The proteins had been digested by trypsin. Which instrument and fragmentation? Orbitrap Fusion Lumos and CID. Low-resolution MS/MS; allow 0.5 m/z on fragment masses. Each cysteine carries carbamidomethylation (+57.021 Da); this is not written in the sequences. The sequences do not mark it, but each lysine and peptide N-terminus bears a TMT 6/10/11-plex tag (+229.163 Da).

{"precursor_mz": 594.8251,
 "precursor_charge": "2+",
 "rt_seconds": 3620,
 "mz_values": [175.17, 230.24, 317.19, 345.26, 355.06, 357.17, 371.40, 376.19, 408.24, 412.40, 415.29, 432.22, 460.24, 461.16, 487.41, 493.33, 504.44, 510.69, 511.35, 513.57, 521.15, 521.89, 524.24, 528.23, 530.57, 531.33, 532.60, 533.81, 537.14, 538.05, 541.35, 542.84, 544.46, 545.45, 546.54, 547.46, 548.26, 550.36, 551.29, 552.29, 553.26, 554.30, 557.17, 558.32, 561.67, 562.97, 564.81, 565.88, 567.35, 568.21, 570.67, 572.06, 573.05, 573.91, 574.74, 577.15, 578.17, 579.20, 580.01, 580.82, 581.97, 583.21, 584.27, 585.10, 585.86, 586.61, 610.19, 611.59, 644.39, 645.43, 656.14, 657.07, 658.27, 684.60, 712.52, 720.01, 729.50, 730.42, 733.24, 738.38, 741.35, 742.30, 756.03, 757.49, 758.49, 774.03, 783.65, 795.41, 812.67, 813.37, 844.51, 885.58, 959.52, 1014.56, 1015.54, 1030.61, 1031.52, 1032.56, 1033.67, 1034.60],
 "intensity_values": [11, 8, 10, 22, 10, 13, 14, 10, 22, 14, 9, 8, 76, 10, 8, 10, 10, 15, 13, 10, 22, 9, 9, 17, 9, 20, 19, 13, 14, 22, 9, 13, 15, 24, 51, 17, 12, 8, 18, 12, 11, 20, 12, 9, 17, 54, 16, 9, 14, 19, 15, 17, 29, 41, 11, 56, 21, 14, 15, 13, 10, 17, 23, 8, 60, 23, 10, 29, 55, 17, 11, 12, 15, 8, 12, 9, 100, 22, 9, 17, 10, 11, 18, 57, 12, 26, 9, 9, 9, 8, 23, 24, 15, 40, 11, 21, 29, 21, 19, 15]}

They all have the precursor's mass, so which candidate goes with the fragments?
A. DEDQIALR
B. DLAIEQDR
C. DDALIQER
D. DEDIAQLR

It's C: DDALIQER. Matched b and y ion counts: 4 for A, 5 for B, 13 for C and 5 for D.

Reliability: confident
Explained peaks:
175.17	y1
317.19	a1
345.26	b1
415.29	y3-NH3
432.22	y3 or a2
460.24	b2
461.16	b2 13C
531.33	b3
545.45	y4
585.86	prec-H2O²⁺
644.39	b4
645.43	b4 13C
729.50	y6
730.42	y6 13C
757.49	b5
758.49	b5 13C
844.51	y7
885.58	b6
1014.56	b7
1015.54	b7 13C